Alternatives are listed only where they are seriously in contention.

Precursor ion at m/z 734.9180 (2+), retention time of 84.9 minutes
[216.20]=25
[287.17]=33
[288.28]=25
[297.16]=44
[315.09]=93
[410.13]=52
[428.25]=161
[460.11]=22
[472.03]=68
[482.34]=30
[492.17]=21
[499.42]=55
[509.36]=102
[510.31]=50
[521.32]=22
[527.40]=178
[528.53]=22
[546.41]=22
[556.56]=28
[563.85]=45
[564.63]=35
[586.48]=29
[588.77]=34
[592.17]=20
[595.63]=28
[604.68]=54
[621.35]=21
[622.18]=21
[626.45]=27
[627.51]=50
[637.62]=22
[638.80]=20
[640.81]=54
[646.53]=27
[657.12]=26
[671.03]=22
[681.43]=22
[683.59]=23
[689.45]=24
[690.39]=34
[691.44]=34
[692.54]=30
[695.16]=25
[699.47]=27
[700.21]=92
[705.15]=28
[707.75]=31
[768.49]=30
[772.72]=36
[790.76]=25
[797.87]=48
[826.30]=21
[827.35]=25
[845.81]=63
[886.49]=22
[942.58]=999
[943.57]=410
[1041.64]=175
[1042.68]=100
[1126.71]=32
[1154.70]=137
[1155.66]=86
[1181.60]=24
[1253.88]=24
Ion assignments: y2 at 288.28, y9 at 942.58, y10 at 1041.64, y10^2 at 521.32, y11 at 1154.70, y12 at 1253.88, y12^2 at 627.51, b2 at 216.20, b3 at 315.09, b4 at 428.25, b5 at 527.40, b7 at 681.43, b12 at 1181.60, b3-H2O at 297.16, b5-H2O at 509.36, a3 at 287.17, a5 at 499.42, b5 iso1 at 528.53, y9 iso1 at 943.57, y10 iso1 at 1042.68, y11 iso1 at 1155.66
Likeliest peptide: NTVIVPGGGWTVIR
Probability: 99%
Other candidates: none
Modified residues: none
Calculated monoisotopic mass: 1467.8198 Da
Precursor mass error: +1.1 ppm
Matched intensity: 66%
Cleavages seen: 6 of 13
Observed mass: 1467.821 Da
Residues the ladder does not order: N1-T2, P6-G7, G8-V12, I13-R14

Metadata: The study's record names Triticum aestivum and [Pennisetum] glaucum subsp. monodii. Comparative physiological and proteomic study of drought stress responses in drought-tolerant and susceptible genotypes of pearl millet (843-22B, ICTP8203) and wheat (White Fife, TRI 5630). Roots, leaves and seeds were collected from well-watered control and drought-stressed plants with four biological replicates per condition to define stay-green and senescence proteome signatures. Conditions of this sample: extract: total protein, SDS-PAGE pre-fractionated, in-gel tryptic digest. The digesting enzyme was trypsin. Instrument and fragmentation method: LTQ Orbitrap Elite, CID. Fragment masses are of low resolution, good to about 0.5 m/z.